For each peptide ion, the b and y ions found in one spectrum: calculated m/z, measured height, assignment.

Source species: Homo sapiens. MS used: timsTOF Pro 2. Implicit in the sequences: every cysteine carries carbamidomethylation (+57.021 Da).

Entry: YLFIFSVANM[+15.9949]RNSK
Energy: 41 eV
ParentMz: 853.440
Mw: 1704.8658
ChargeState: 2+
ions:
  - m_z: 424.223
    abundance: 100
    annotation: "b3"
  - m_z: 684.376
    abundance: 69
    annotation: "b5"
  - m_z: 836.404
    abundance: 36
    annotation: "y7"
  - m_z: 935.473
    abundance: 29
    annotation: "y8"
  - m_z: 1022.505
    abundance: 49
    annotation: "y9"
  - m_z: 1169.573
    abundance: 76
    annotation: "y10"

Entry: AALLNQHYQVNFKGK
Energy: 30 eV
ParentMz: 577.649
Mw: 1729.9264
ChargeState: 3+
ions:
  - m_z: 256.166
    abundance: 40
    annotation: "b3"
  - m_z: 332.229
    abundance: 27
    annotation: "y3"
  - m_z: 479.298
    abundance: 19
    annotation: "y4"
  - m_z: 520.270
    abundance: 15
    annotation: "b9++"
  - m_z: 560.799
    abundance: 31
    annotation: "y9++"
  - m_z: 593.341
    abundance: 35
    annotation: "y5"
  - m_z: 624.828
    abundance: 23
    annotation: "y10++"
  - m_z: 681.849
    abundance: 100
    annotation: "y11++"
  - m_z: 692.409
    abundance: 24
    annotation: "y6"
  - m_z: 738.391
    abundance: 51
    annotation: "y12++"
  - m_z: 748.410
    abundance: 35
    annotation: "b7"
  - m_z: 794.933
    abundance: 35
    annotation: "y13++"
  - m_z: 820.468
    abundance: 29
    annotation: "y7"
  - m_z: 830.452
    abundance: 25
    annotation: "y14++"
  - m_z: 983.531
    abundance: 55
    annotation: "y8"
  - m_z: 1039.532
    abundance: 11
    annotation: "b9"
  - m_z: 1120.590
    abundance: 14
    annotation: "y9"

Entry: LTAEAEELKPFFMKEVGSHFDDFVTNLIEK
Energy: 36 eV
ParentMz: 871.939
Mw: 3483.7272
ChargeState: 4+
ions:
  - m_z: 276.155
    abundance: 58
    annotation: "y2"
  - m_z: 389.239
    abundance: 56
    annotation: "y3"
  - m_z: 415.219
    abundance: 75
    annotation: "b4"
  - m_z: 486.256
    abundance: 57
    annotation: "b5"
  - m_z: 615.298
    abundance: 42
    annotation: "b6"
  - m_z: 615.324
    abundance: 79
    annotation: "b11++"
  - m_z: 616.366
    abundance: 41
    annotation: "y5"
  - m_z: 670.840
    abundance: 55
    annotation: "y11++"
  - m_z: 717.414
    abundance: 42
    annotation: "y6"
  - m_z: 739.370
    abundance: 54
    annotation: "y12++"
  - m_z: 744.341
    abundance: 45
    annotation: "b7"
  - m_z: 754.379
    abundance: 77
    annotation: "b13++"
  - m_z: 818.426
    abundance: 76
    annotation: "b14++"
  - m_z: 857.425
    abundance: 51
    annotation: "b8"
  - m_z: 860.931
    abundance: 75
    annotation: "y15++"
  - m_z: 925.452
    abundance: 100
    annotation: "y16++"
  - m_z: 932.482
    abundance: 82
    annotation: "b16++"
  - m_z: 963.551
    abundance: 33
    annotation: "y8"
  - m_z: 989.499
    abundance: 62
    annotation: "y17++"
  - m_z: 1078.578
    abundance: 26
    annotation: "y9"
  - m_z: 1128.554
    abundance: 25
    annotation: "y19++"
  - m_z: 1193.605
    abundance: 24
    annotation: "y10"
  - m_z: 1202.088
    abundance: 35
    annotation: "y20++"
  - m_z: 1204.086
    abundance: 24
    annotation: "b21++"
  - m_z: 1229.641
    abundance: 49
    annotation: "b11"
  - m_z: 1250.615
    abundance: 35
    annotation: "y21++"
  - m_z: 1340.673
    abundance: 49
    annotation: "y11"
  - m_z: 1548.755
    abundance: 21
    annotation: "b27++"

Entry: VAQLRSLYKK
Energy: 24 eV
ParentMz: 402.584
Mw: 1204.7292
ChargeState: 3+
ions:
  - m_z: 299.171
    abundance: 28
    annotation: "b3"
  - m_z: 438.271
    abundance: 21
    annotation: "y3"
  - m_z: 454.290
    abundance: 41
    annotation: "y7++"
  - m_z: 518.319
    abundance: 45
    annotation: "y8++"
  - m_z: 553.838
    abundance: 100
    annotation: "y9++"
  - m_z: 794.488
    abundance: 11
    annotation: "y6"
  - m_z: 907.572
    abundance: 28
    annotation: "y7"
  - m_z: 931.536
    abundance: 6
    annotation: "b8"

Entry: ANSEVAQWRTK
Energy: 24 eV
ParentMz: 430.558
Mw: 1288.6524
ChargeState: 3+
ions:
  - m_z: 395.222
    abundance: 38
    annotation: "y6++"
  - m_z: 404.262
    abundance: 29
    annotation: "y3"
  - m_z: 444.756
    abundance: 10
    annotation: "y7++"
  - m_z: 501.230
    abundance: 28
    annotation: "b5"
  - m_z: 509.277
    abundance: 37
    annotation: "y8++"
  - m_z: 552.793
    abundance: 100
    annotation: "y9++"
  - m_z: 590.341
    abundance: 32
    annotation: "y4"
  - m_z: 609.815
    abundance: 3
    annotation: "y10++"
  - m_z: 718.399
    abundance: 19
    annotation: "y5"
  - m_z: 789.437
    abundance: 53
    annotation: "y6"
  - m_z: 888.505
    abundance: 20
    annotation: "y7"
  - m_z: 1017.548
    abundance: 3
    annotation: "y8"

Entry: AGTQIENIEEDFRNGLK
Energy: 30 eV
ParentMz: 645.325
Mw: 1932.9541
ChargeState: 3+
ions:
  - m_z: 358.172
    abundance: 55
    annotation: "b4"
  - m_z: 367.719
    abundance: 67
    annotation: "y6++"
  - m_z: 471.256
    abundance: 45
    annotation: "b5"
  - m_z: 554.275
    abundance: 54
    annotation: "y9++"
  - m_z: 600.299
    abundance: 53
    annotation: "b6"
  - m_z: 667.839
    abundance: 66
    annotation: "y11++"
  - m_z: 714.342
    abundance: 42
    annotation: "b7"
  - m_z: 732.360
    abundance: 55
    annotation: "y12++"
  - m_z: 788.902
    abundance: 70
    annotation: "y13++"
  - m_z: 849.458
    abundance: 44
    annotation: "y7"
  - m_z: 852.931
    abundance: 100
    annotation: "y14++"
  - m_z: 894.432
    abundance: 28
    annotation: "b16++"
  - m_z: 903.455
    abundance: 34
    annotation: "y15++"
  - m_z: 931.966
    abundance: 90
    annotation: "y16++"
  - m_z: 978.500
    abundance: 52
    annotation: "y8"
  - m_z: 1107.543
    abundance: 21
    annotation: "y9"

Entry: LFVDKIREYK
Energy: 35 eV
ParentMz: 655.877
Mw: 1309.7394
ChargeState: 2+
ions:
  - m_z: 261.160
    abundance: 74
    annotation: "b2"
  - m_z: 310.176
    abundance: 87
    annotation: "y2"
  - m_z: 439.219
    abundance: 41
    annotation: "y3"
  - m_z: 475.255
    abundance: 40
    annotation: "b4"
  - m_z: 595.320
    abundance: 56
    annotation: "y4"
  - m_z: 708.404
    abundance: 92
    annotation: "y5"
  - m_z: 716.434
    abundance: 17
    annotation: "b6"
  - m_z: 836.499
    abundance: 74
    annotation: "y6"
  - m_z: 872.535
    abundance: 25
    annotation: "b7"
  - m_z: 951.526
    abundance: 40
    annotation: "y7"
  - m_z: 1001.578
    abundance: 60
    annotation: "b8"
  - m_z: 1050.594
    abundance: 100
    annotation: "y8"
  - m_z: 1164.641
    abundance: 29
    annotation: "b9"
  - m_z: 1197.663
    abundance: 26
    annotation: "y9"

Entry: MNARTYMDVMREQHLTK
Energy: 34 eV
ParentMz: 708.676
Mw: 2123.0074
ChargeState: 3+
ions:
  - m_z: 361.245
    abundance: 71
    annotation: "y3"
  - m_z: 378.206
    abundance: 35
    annotation: "y6++"
  - m_z: 498.303
    abundance: 36
    annotation: "y4"
  - m_z: 571.311
    abundance: 100
    annotation: "y9++"
  - m_z: 626.362
    abundance: 44
    annotation: "y5"
  - m_z: 813.863
    abundance: 24
    annotation: "b13++"
  - m_z: 882.392
    abundance: 74
    annotation: "b14++"
  - m_z: 911.506
    abundance: 62
    annotation: "y7"
  - m_z: 938.934
    abundance: 91
    annotation: "b15++"
  - m_z: 939.969
    abundance: 32
    annotation: "y15++"
  - m_z: 983.407
    abundance: 21
    annotation: "b8"
  - m_z: 989.458
    abundance: 59
    annotation: "b16++"
  - m_z: 996.991
    abundance: 53
    annotation: "y16++"
  - m_z: 1213.516
    abundance: 49
    annotation: "b10"

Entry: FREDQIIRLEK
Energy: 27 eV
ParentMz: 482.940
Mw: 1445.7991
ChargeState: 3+
ions:
  - m_z: 338.656
    abundance: 100
    annotation: "b5++"
  - m_z: 433.219
    abundance: 76
    annotation: "b3"
  - m_z: 450.287
    abundance: 96
    annotation: "y7++"
  - m_z: 529.791
    abundance: 89
    annotation: "b8++"
  - m_z: 545.341
    abundance: 69
    annotation: "y4"
  - m_z: 548.246
    abundance: 91
    annotation: "b4"
  - m_z: 572.322
    abundance: 71
    annotation: "y9++"
  - m_z: 650.854
    abundance: 69
    annotation: "b10++"
  - m_z: 658.425
    abundance: 43
    annotation: "y5"
  - m_z: 676.305
    abundance: 79
    annotation: "b5"
  - m_z: 771.509
    abundance: 57
    annotation: "y6"
  - m_z: 789.389
    abundance: 53
    annotation: "b6"
  - m_z: 899.567
    abundance: 34
    annotation: "y7"
  - m_z: 902.473
    abundance: 36
    annotation: "b7"

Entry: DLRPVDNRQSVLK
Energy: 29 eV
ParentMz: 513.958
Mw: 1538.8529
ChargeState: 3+
ions:
  - m_z: 229.118
    abundance: 31
    annotation: "b2"
  - m_z: 385.219
    abundance: 29
    annotation: "b3"
  - m_z: 422.754
    abundance: 31
    annotation: "y7++"
  - m_z: 446.297
    abundance: 40
    annotation: "y4"
  - m_z: 482.272
    abundance: 18
    annotation: "b4"
  - m_z: 483.759
    abundance: 13
    annotation: "b8++"
  - m_z: 547.789
    abundance: 18
    annotation: "b9++"
  - m_z: 574.356
    abundance: 18
    annotation: "y5"
  - m_z: 578.328
    abundance: 20
    annotation: "y10++"
  - m_z: 581.341
    abundance: 27
    annotation: "b5"
  - m_z: 591.305
    abundance: 73
    annotation: "b10++"
  - m_z: 640.839
    abundance: 73
    annotation: "b11++"
  - m_z: 696.367
    abundance: 74
    annotation: "b6"
  - m_z: 697.381
    abundance: 100
    annotation: "b12++"
  - m_z: 730.457
    abundance: 6
    annotation: "y6"

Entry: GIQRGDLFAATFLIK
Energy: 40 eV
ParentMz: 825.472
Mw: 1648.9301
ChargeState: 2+
ions:
  - m_z: 260.197
    abundance: 56
    annotation: "y2"
  - m_z: 373.281
    abundance: 49
    annotation: "y3"
  - m_z: 520.349
    abundance: 71
    annotation: "y4"
  - m_z: 621.397
    abundance: 59
    annotation: "y5"
  - m_z: 692.434
    abundance: 44
    annotation: "y6"
  - m_z: 740.405
    abundance: 65
    annotation: "b7"
  - m_z: 763.471
    abundance: 100
    annotation: "y7"
  - m_z: 887.473
    abundance: 41
    annotation: "b8"
  - m_z: 958.510
    abundance: 54
    annotation: "b9"
  - m_z: 1023.624
    abundance: 32
    annotation: "y9"
  - m_z: 1130.595
    abundance: 50
    annotation: "b11"
  - m_z: 1277.664
    abundance: 51
    annotation: "b12"
  - m_z: 1390.748
    abundance: 28
    annotation: "b13"
  - m_z: 1503.832
    abundance: 43
    annotation: "b14"

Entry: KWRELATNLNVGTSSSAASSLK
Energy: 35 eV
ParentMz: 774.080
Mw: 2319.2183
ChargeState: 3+
ions:
  - m_z: 434.261
    abundance: 37
    annotation: "y4"
  - m_z: 500.272
    abundance: 73
    annotation: "b8++"
  - m_z: 505.298
    abundance: 59
    annotation: "y5"
  - m_z: 547.788
    abundance: 100
    annotation: "y12++"
  - m_z: 556.814
    abundance: 79
    annotation: "b9++"
  - m_z: 600.325
    abundance: 75
    annotation: "b4"
  - m_z: 613.836
    abundance: 61
    annotation: "b10++"
  - m_z: 663.367
    abundance: 55
    annotation: "y7"
  - m_z: 663.370
    abundance: 68
    annotation: "b11++"
  - m_z: 691.881
    abundance: 27
    annotation: "b12++"
  - m_z: 750.399
    abundance: 50
    annotation: "y8"
  - m_z: 784.446
    abundance: 14
    annotation: "b6"
  - m_z: 837.431
    abundance: 55
    annotation: "y9"
  - m_z: 908.471
    abundance: 60
    annotation: "b17++"
  - m_z: 938.479
    abundance: 44
    annotation: "y10"
  - m_z: 943.990
    abundance: 53
    annotation: "b18++"
  - m_z: 995.500
    abundance: 44
    annotation: "y11"
  - m_z: 999.537
    abundance: 16
    annotation: "b8"
  - m_z: 1094.569
    abundance: 40
    annotation: "y12"
  - m_z: 1096.569
    abundance: 77
    annotation: "y21++"
  - m_z: 1112.621
    abundance: 30
    annotation: "b9"
  - m_z: 1208.612
    abundance: 30
    annotation: "y13"
  - m_z: 1226.664
    abundance: 50
    annotation: "b10"
  - m_z: 1321.696
    abundance: 38
    annotation: "y14"
  - m_z: 1325.732
    abundance: 28
    annotation: "b11"

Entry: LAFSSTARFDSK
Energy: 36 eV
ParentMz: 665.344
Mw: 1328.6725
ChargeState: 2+
ions:
  - m_z: 234.145
    abundance: 66
    annotation: "y2"
  - m_z: 332.197
    abundance: 65
    annotation: "b3"
  - m_z: 349.172
    abundance: 86
    annotation: "y3"
  - m_z: 496.240
    abundance: 44
    annotation: "y4"
  - m_z: 652.341
    abundance: 51
    annotation: "y5"
  - m_z: 723.378
    abundance: 44
    annotation: "y6"
  - m_z: 824.426
    abundance: 54
    annotation: "y7"
  - m_z: 834.447
    abundance: 29
    annotation: "b8"
  - m_z: 911.458
    abundance: 68
    annotation: "y8"
  - m_z: 981.515
    abundance: 38
    annotation: "b9"
  - m_z: 998.490
    abundance: 100
    annotation: "y9"
  - m_z: 1096.542
    abundance: 94
    annotation: "b10"
  - m_z: 1145.559
    abundance: 73
    annotation: "y10"
  - m_z: 1183.574
    abundance: 53
    annotation: "b11"
  - m_z: 1216.596
    abundance: 26
    annotation: "y11"